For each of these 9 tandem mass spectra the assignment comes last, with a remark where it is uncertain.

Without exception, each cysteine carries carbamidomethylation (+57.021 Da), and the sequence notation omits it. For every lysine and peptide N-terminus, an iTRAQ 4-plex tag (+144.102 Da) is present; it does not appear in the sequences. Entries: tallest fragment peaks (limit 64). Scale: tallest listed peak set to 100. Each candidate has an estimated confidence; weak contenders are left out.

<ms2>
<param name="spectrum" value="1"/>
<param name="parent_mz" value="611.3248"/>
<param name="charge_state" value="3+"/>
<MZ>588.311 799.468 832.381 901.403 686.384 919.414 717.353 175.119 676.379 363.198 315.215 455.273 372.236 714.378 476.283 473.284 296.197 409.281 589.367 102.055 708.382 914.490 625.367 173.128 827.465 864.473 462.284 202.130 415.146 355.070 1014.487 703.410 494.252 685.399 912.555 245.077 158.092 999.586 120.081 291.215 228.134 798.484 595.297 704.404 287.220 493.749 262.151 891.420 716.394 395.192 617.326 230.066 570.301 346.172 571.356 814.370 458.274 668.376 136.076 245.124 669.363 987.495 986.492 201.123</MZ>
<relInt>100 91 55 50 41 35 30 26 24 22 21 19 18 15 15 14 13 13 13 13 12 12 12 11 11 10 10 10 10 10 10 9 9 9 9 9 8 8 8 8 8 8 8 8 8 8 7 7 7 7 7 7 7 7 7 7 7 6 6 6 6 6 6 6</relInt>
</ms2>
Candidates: {"AVM[+15.9949]VDLEPTVVDEVR": "likely"}
Identified fragments: 175.119 (y1), 617.326 (y5), 716.394 (y6), 914.490 (y8), 315.215 (b2), 158.092 (y1-NH3), 570.301 (y10-NH3++), 287.220 (a2), 102.055 (E immonium)

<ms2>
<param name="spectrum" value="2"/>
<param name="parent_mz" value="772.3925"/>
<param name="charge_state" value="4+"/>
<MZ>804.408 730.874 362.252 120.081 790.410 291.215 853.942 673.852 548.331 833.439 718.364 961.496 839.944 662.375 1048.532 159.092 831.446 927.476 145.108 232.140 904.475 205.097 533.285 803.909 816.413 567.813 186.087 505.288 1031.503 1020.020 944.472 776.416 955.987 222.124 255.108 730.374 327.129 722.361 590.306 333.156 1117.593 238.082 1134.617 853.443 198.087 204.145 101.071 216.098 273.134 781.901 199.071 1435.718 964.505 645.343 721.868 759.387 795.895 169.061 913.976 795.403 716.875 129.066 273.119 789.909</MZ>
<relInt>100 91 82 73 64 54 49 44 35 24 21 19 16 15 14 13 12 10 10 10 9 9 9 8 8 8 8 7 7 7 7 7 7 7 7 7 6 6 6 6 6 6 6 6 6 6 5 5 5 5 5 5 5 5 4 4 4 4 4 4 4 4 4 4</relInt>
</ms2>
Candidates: {"SGPFGQIFRPDNFVFGQSGAGNNWAK": "confident"}
Mass error: +0.2 ppm
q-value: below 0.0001
Order taken from the database: G2-F4, F8-R9, P10-D11
Identified fragments: 291.215 (y1), 362.252 (y2), 548.331 (y3), 662.375 (y4), 776.416 (y5), 833.439 (y6), 904.475 (y7), 961.496 (y8), 1048.532 (y9), 232.140 (b1), 533.285 (b4), 590.306 (b5), 718.364 (b6), 831.446 (b7), 1134.617 (b9), 567.813 (b9++), 673.852 (b11++), 730.874 (b12++), 804.408 (b13++), 853.942 (b14++), 927.476 (b15++), 955.987 (b16++), 1020.020 (b17++), 645.343 (y4-NH3), 759.387 (y5-NH3), 816.413 (y6-NH3), 944.472 (y8-NH3), 1031.503 (y9-NH3), 1117.593 (b9-NH3), 721.868 (b12-H2O++), 722.361 (b12-NH3++), 795.403 (b13-H2O++), 795.895 (b13-NH3++), 204.145 (a1), 505.288 (a4), 129.066 (int(GA)), 186.087 (int(GQ)), 198.087 (int(QS-H2O)), 205.097 (int(FG)), 216.098 (int(QS)), 255.108 (int(GQS-H2O)), 273.119 (int(GQS)), 327.129 (int(PDN)), 333.156 (int(FGQ)), 101.071 (Q immonium), 120.081 (F immonium), 159.092 (W immonium), 145.108 (whole tag)

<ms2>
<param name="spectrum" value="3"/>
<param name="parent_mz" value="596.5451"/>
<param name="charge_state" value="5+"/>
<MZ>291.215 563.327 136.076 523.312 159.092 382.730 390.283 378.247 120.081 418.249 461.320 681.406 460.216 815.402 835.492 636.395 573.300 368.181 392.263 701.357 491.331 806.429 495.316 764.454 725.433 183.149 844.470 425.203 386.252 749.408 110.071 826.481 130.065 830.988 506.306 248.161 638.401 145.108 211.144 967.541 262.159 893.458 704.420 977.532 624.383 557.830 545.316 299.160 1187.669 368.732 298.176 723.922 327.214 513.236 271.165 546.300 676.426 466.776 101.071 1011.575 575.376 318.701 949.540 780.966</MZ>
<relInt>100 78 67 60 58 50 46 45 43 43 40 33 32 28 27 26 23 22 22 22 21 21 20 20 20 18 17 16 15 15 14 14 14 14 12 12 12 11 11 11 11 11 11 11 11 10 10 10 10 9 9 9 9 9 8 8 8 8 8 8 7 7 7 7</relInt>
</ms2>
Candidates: {"LQHIQAPLSWTLVRPHIYGYAVK": "confident"}
Mass error: -0.2 ppm
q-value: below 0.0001
Order taken from the database: L1-Q2, S9-W10, T11-L12, V13-H16
Identified fragments: 291.215 (y1), 390.283 (y2), 461.320 (y3), 624.383 (y4), 681.406 (y5), 844.470 (y6), 723.922 (y11++), 830.988 (y13++), 967.541 (y15++), 386.252 (b2), 523.312 (b3), 262.159 (b3++), 636.395 (b4), 318.701 (b4++), 764.454 (b5), 382.730 (b5++), 835.492 (b6), 418.249 (b6++), 466.776 (b7++), 1011.575 (b16++), 557.830 (b9-H2O++), 495.316 (a3), 183.149 (int(PL-CO)), 211.144 (int(PL)), 298.176 (int(PLS)), 101.071 (Q immonium), 110.071 (H immonium), 136.076 (Y immonium), 159.092 (W immonium), 145.108 (whole tag)

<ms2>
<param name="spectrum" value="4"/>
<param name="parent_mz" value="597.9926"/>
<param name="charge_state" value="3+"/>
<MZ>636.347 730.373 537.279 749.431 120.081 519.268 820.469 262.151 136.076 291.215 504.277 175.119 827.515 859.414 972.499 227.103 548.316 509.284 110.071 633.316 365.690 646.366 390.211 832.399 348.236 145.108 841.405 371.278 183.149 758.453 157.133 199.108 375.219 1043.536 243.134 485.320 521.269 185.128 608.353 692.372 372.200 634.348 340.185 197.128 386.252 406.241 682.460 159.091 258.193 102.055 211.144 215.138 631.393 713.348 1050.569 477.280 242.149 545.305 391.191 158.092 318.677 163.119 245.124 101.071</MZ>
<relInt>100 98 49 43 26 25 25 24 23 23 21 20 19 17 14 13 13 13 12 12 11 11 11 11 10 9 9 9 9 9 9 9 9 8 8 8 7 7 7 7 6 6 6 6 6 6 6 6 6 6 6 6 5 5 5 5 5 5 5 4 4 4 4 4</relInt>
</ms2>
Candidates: {"ASSFVLALEPELESR": "confident"}
Mass error: +1.3 ppm
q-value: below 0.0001
Order taken from the database: A1-S3
Identified fragments: 175.119 (y1), 262.151 (y2), 391.191 (y3), 504.277 (y4), 633.316 (y5), 730.373 (y6), 365.690 (y6++), 859.414 (y7), 972.499 (y8), 1043.536 (y9), 390.211 (b3), 537.279 (b4), 636.347 (b5), 749.431 (b6), 820.469 (b7), 158.092 (y1-NH3), 245.124 (y2-NH3), 713.348 (y6-NH3), 841.405 (y7-H2O), 372.200 (b3-H2O), 519.268 (b4-H2O), 509.284 (a4), 608.353 (a5), 157.133 (int(LA-CO)), 185.128 (int(LA)), 199.108 (int(EP-CO)), 215.138 (int(LE-CO)), 227.103 (int(EP)), 243.134 (int(LE)), 340.185 (int(LEP)), 102.055 (E immonium), 120.081 (F immonium), 145.108 (whole tag)

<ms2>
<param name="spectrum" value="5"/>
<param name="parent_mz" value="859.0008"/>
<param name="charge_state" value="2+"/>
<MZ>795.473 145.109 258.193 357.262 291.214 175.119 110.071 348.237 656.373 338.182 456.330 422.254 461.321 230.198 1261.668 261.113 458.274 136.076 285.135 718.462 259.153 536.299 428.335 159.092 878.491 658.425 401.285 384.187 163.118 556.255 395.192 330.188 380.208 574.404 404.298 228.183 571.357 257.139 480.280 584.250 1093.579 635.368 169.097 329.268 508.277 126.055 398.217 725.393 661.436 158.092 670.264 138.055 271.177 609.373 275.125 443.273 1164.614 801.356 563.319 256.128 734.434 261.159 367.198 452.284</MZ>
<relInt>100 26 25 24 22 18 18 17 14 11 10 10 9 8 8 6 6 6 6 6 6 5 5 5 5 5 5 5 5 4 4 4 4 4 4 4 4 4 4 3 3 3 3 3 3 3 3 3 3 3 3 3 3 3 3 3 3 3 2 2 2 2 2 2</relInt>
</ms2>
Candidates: {"LVVPASQCGSLIGK": "confident"}
Mass error: +1.3 ppm
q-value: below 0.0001
Order taken from the database: S6-Q7
Identified fragments: 291.214 (y1), 348.237 (y2), 461.321 (y3), 574.404 (y4), 661.436 (y5), 718.462 (y6), 878.491 (y7), 1093.579 (y9), 1164.614 (y10), 1261.668 (y11), 258.193 (b1), 357.262 (b2), 456.330 (b3), 230.198 (a1), 329.268 (a2), 428.335 (a3), 256.128 (int(PAS)), 384.187 (int(PASQ)), 145.109 (whole tag)

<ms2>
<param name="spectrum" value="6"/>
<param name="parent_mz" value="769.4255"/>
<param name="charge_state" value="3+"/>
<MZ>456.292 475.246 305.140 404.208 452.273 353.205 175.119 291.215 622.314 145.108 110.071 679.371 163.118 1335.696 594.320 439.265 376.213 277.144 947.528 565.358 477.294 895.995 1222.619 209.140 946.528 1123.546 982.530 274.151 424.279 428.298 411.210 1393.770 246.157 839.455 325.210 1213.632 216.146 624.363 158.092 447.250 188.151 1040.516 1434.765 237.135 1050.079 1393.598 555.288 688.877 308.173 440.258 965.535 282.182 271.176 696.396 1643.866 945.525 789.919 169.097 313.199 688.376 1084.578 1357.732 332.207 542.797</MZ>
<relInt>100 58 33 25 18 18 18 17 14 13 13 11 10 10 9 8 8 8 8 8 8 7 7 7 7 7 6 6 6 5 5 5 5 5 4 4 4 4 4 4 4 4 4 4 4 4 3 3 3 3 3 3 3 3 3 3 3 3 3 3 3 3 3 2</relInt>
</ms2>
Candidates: {"AHVIVM[+15.9949]AATNRPNSIDPALR": "probable"}
Mass error: +4.3 ppm
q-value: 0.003
Order taken from the database: V5-R11, P12-D16, P17-L19
Identified fragments: 175.119 (y1), 456.292 (y4), 982.530 (y9), 216.146 (b1), 353.205 (b2), 452.273 (b3), 565.358 (b4), 158.092 (y1-NH3), 271.176 (y2-NH3), 439.265 (y4-NH3), 188.151 (a1), 325.210 (a2), 424.279 (a3), 282.182 (int(PAL)), 110.071 (H immonium), 145.108 (whole tag)

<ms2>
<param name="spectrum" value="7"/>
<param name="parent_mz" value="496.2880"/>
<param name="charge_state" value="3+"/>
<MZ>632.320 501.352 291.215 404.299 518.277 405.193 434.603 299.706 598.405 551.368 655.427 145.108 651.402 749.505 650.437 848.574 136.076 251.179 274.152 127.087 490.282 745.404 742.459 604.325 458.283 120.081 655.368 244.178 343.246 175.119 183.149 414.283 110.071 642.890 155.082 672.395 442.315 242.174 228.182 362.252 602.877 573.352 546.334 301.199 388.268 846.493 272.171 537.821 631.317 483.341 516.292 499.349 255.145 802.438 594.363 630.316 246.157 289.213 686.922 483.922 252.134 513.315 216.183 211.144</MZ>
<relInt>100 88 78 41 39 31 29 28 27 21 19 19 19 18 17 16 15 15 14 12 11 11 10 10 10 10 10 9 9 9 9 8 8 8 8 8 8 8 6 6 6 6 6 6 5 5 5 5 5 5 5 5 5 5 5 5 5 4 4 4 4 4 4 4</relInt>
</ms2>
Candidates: {"EMLNISGPPLK": "confident"}
Mass error: -3.2 ppm
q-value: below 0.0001
Order taken from the database: none
Identified fragments: 291.215 (y1), 404.299 (y2), 501.352 (y3), 251.179 (y3++), 598.405 (y4), 299.706 (y4++), 655.427 (y5), 742.459 (y6), 274.152 (b1), 405.193 (b2), 518.277 (b3), 632.320 (b4), 745.404 (b5), 483.341 (y3-H2O), 246.157 (a1), 604.325 (a4), 490.282 (prec-H2O+++), 127.087 (int(GP-CO)), 155.082 (int(GP)), 183.149 (int(PL-CO)), 211.144 (int(PL)), 252.134 (int(GPP)), 145.108 (whole tag)

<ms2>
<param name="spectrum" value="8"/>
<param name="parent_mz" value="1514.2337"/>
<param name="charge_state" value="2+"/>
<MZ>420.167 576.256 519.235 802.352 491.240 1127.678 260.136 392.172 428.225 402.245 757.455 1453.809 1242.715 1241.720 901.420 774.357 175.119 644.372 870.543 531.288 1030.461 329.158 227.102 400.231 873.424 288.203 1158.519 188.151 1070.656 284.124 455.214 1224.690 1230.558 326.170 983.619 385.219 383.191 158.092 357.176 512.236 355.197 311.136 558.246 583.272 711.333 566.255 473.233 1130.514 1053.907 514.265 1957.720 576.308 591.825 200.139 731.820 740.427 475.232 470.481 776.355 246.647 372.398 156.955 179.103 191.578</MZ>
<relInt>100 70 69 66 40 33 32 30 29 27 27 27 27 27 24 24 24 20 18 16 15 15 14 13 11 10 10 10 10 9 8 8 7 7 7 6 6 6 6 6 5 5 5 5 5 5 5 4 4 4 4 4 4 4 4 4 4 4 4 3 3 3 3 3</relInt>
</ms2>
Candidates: {"DCVGPEVEQACANPDNGSIILLENLR": "confident"}
Mass error: -1.0 ppm
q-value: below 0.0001
Order taken from the database: P5-E6, A10-N13, P14-D15
Identified fragments: 175.119 (y1), 288.203 (y2), 402.245 (y3), 531.288 (y4), 644.372 (y5), 757.455 (y6), 870.543 (y7), 983.619 (y8), 1070.656 (y9), 1127.678 (y10), 1241.720 (y11), 1453.809 (y13), 260.136 (b1), 420.167 (b2), 519.235 (b3), 576.256 (b4), 802.352 (b6), 901.420 (b7), 1030.461 (b8), 1158.519 (b9), 158.092 (y1-NH3), 385.219 (y3-NH3), 514.265 (y4-NH3), 740.427 (y6-NH3), 1224.690 (y11-NH3), 558.246 (b4-H2O), 392.172 (a2), 491.240 (a3), 774.357 (a6), 873.424 (a7), 227.102 (int(PE)), 284.124 (int(GPE)), 326.170 (int(PEV)), 357.176 (int(VEQ)), 383.191 (int(VGPE)), 455.214 (int(PEVE)), 583.272 (int(PEVEQ)), 1242.715 (y11 isotope)

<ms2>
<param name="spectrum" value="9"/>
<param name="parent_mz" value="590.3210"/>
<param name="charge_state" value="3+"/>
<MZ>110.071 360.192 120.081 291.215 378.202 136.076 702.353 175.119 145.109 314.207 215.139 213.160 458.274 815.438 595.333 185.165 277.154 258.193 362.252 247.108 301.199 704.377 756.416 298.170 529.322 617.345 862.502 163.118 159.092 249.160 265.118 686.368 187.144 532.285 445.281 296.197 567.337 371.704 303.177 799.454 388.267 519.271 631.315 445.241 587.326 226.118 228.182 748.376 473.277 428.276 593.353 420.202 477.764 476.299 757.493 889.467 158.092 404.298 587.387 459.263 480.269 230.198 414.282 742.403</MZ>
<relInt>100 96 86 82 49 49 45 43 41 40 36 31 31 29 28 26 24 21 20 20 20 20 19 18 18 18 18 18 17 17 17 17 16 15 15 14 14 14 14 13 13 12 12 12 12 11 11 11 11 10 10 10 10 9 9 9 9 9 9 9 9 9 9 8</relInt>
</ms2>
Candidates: {"LIMDSLHIAAQEQR": "confident"}
Mass error: -0.7 ppm
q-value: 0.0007
Order taken from the database: I2-D4, L6-H7, A10-E12
Identified fragments: 175.119 (y1), 303.177 (y2), 631.315 (y5), 702.353 (y6), 815.438 (y7), 258.193 (b1), 617.345 (b4), 704.377 (b5), 477.764 (b7++), 158.092 (y1-NH3), 686.368 (b5-H2O), 799.454 (b6-H2O), 230.198 (a1), 110.071 (H immonium), 145.109 (whole tag)

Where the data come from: Sample: Mus musculus. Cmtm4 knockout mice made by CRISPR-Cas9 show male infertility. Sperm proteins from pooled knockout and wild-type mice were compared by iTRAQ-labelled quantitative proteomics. The digestion used trypsin. The data come from Q Exactive.